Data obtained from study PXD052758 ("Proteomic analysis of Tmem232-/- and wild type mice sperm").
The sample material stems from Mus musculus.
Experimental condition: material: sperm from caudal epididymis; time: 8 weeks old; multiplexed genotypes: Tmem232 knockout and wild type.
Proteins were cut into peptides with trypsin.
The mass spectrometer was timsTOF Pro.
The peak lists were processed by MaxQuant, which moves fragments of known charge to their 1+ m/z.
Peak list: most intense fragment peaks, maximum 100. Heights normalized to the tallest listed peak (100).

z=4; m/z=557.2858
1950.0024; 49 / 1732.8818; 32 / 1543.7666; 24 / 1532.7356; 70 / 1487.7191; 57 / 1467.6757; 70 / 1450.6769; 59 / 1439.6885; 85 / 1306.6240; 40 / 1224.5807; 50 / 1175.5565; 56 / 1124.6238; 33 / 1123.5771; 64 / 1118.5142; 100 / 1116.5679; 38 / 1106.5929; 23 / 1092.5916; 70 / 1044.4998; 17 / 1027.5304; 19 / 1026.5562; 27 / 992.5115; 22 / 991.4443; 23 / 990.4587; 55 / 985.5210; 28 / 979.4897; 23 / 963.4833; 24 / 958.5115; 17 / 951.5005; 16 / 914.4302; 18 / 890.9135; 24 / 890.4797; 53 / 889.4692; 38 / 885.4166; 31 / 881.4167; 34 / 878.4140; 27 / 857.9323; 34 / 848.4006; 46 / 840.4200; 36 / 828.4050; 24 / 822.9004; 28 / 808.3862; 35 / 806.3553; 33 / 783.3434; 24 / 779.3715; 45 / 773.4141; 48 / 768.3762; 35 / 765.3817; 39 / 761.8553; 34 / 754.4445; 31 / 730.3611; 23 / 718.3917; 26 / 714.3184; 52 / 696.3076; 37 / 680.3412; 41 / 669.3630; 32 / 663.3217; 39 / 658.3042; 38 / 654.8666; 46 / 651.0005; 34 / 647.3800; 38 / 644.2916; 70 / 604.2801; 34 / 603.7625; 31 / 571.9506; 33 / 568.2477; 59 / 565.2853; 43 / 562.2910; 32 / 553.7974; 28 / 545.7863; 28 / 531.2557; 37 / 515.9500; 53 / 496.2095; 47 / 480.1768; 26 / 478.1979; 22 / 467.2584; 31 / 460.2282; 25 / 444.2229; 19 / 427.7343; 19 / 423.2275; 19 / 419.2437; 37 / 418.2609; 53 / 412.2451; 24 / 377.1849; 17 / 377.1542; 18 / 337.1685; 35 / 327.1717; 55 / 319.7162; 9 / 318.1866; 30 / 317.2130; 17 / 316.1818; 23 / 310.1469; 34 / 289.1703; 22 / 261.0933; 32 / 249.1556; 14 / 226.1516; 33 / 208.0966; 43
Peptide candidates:
#1 IYFAGEHTALPHGWVETAVK [very high, 99%]
Modifications: none
Molecular formula: C105H152N26O28
Theoretical neutral mass: 2225.1269 Da
Explained intensity: 17%
Bond coverage: 10 of 19
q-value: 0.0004
Protein match: L-amino-acid oxidase (Il4i1, O09046)
Position in protein: 474-493
Organism: Mus musculus
Measured neutral mass: 2225.114 Da
Order not fixed by the main ion series: I1-Y2, F3-E6, H7-T8, G13-V15, A18-K20
Peak annotations: 317.2130 y3, 418.2609 y4, 889.4692 y8, 1026.5562 y9, 1123.5771 y10, 562.2910 y10^2, 773.4141 y14^2, 515.9500 y14^3, 1950.0024 y18, 460.2282 b8^2, 990.4587 b9, 840.4200 b15^2, 857.9323 y16-NH3^2, 663.3217 b6-H2O, 249.1556 a2